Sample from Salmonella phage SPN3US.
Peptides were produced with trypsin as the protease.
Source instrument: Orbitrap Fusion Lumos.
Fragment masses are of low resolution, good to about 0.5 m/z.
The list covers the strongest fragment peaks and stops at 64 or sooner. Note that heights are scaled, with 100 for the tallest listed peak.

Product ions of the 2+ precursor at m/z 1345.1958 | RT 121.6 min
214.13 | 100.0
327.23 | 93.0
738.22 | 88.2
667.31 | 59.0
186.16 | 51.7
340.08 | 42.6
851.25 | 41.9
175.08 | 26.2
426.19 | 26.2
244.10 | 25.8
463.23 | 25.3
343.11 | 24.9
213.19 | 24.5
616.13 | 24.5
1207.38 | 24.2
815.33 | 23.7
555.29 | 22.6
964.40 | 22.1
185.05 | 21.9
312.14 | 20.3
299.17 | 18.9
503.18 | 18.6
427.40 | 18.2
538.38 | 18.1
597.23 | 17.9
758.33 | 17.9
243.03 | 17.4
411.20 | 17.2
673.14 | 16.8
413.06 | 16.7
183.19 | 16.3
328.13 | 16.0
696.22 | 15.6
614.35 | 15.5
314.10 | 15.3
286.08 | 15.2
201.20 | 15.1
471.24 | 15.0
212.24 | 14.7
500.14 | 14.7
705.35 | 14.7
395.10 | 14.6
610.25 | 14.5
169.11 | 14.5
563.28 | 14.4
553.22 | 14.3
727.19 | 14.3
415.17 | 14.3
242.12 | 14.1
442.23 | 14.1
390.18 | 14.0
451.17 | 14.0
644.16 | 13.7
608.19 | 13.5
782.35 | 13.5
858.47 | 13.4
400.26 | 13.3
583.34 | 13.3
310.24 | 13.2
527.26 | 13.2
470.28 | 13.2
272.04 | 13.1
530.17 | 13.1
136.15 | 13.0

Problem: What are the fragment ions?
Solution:
- y1, 175.08
- y3, 463.23
- y4, 610.25
- y5, 667.31
- y6, 738.22
- y7, 851.25
- y8, 964.40
- y10, 1207.38
- b2, 214.13
- b3, 327.23
- b4, 426.19
- b5, 555.29
- y2-NH3, 286.08
- b3-NH3, 310.24
- b5-NH3, 538.38
- a2, 186.16
- a3, 299.17
- a5, 527.26
- imm Y, 136.15

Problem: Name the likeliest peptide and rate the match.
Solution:
* NVIVEPNQYLAQINELLAGFC[Carbamidomethyl]QR (99%)